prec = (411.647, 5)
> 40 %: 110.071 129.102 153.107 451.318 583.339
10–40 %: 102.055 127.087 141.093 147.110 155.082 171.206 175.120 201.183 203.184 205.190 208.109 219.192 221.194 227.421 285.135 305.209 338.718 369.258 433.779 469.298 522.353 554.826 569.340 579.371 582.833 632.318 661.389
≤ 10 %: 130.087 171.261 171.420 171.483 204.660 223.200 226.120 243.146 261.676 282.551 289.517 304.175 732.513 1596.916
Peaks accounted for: y1 +K(+304.21) at 451.318, y2 +A at 522.353, y2++ at 261.676, y3 +G at 579.371, y4++ +P at 338.718, b1++ +(+304.21)-K(+304.21) at 369.258, b2++ +E at 433.779, b3++ +A at 469.298, b6++ +GGG at 554.826, b7++ +G at 583.339, b9++ +VG at 661.389, PGA internal at 226.120, Imm-E at 102.055, cleaved tag at 305.209
Hits:
* (+304.21)-K(+304.21)EAGGGGVGGPGAK(+304.21) - secure, 99%
Matched intensity: 42% | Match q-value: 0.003 | Residues the ladder does not order: V8-G9

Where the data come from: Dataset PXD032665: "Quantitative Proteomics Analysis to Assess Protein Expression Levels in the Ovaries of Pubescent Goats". Species sampled: Capra hircus. The sample: strain: Anhui white goat; material: ovary; itraq mix: prepubertal and pubertal ovaries. The protein sample was treated with trypsin for digestion. The measurements were made on Q Exactive HF.